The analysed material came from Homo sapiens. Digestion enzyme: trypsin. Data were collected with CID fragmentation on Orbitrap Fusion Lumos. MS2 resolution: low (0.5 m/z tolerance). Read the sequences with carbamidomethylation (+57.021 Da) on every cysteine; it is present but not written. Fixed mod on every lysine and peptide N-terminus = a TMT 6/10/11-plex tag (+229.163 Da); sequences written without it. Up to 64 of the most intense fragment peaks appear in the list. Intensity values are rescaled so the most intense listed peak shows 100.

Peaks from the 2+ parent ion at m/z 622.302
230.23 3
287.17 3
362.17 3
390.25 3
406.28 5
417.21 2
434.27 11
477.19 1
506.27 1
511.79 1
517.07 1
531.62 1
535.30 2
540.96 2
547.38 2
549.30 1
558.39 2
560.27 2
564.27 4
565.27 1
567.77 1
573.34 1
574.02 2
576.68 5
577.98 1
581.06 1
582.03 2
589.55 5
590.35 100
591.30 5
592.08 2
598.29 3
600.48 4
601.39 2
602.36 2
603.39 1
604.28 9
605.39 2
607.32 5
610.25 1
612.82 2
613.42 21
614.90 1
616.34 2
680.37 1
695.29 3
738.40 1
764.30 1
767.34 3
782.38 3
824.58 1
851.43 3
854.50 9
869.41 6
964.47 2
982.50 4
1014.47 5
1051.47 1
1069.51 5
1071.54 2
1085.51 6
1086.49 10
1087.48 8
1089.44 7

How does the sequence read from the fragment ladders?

The precursor m/z of 622.302 at charge 2+ translates to a neutral mass of 1242.589 Da.

b ladder (N-terminus first), start = proton (1.007):
b1 390.25: +389.24 = C(+57.02) with the terminal +229.16
b3 564.27: +174.02 = tentatively S + S
b4 695.29: +131.02 = M
b5 782.38: +87.09 = S
b6 869.41: +87.03 = S
b7 982.50: +113.09 = L/I
b8 1069.51: +87.01 = S
Spacing between the final b ion and MH+ minus water: 156.08 = R

These singly charged ions give only part of the sequence: C<174.02>MSSLSR. L is written for L/I.

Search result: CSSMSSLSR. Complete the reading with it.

174.02 Da is SS, whose residues add up to 174.064.
Whole peptide: calculated 1242.590 Da, measured 1242.589.

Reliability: 0.99
What each peak is:
  362.17 a(1)+
  390.25 b(1)+
  564.27 b(3)+
  565.27 b(3)+ isotope
  613.42 precursor-H2O++
  695.29 b(4)+
  767.34 y(7)+
  782.38 b(5)+
  851.43 b(6)-H2O+
  854.50 y(8)+
  869.41 b(6)+
  964.47 b(7)-H2O+
  982.50 b(7)+
  1069.51 b(8)+